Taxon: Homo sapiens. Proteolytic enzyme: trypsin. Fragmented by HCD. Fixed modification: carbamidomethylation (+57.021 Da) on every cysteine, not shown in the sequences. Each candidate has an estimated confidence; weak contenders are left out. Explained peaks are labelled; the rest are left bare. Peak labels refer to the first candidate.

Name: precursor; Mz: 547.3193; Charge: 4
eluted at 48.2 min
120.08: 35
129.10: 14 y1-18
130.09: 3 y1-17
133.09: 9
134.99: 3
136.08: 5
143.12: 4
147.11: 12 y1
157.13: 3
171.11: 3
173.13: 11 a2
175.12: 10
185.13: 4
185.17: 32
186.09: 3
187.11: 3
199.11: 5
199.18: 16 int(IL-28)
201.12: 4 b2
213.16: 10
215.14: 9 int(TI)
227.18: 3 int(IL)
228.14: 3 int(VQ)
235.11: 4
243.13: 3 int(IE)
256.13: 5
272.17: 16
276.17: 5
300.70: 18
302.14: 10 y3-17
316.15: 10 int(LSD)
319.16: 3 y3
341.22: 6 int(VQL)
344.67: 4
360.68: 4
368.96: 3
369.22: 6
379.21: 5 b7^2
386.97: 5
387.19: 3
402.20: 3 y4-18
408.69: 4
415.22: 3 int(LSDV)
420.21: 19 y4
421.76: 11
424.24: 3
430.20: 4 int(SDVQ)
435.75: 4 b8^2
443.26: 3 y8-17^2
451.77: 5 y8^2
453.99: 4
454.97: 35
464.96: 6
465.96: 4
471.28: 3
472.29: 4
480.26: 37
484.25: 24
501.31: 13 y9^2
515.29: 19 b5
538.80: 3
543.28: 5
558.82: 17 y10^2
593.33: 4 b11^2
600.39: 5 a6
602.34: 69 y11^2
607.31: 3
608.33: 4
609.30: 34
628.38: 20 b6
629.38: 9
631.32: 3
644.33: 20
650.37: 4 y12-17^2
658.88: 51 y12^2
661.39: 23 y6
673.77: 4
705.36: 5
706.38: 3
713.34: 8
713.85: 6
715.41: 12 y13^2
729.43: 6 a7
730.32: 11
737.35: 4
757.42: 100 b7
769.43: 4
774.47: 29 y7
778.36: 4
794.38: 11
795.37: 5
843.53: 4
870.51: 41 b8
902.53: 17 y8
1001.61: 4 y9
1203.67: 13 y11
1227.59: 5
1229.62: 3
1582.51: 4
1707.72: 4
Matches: {"ISRGTIEILSDVQLIKTGDK": 0.99}
Modified residues: none
Chemical formula: C95H168N26O32
Calculated monoisotopic mass: 2185.2318 Da
Matched intensity: 55%
Bond coverage: 14 of 19
Measured neutral mass: 2185.248 Da
Residues the ladder does not order: I1-S2, R3-T5, I15-K16, G18-D19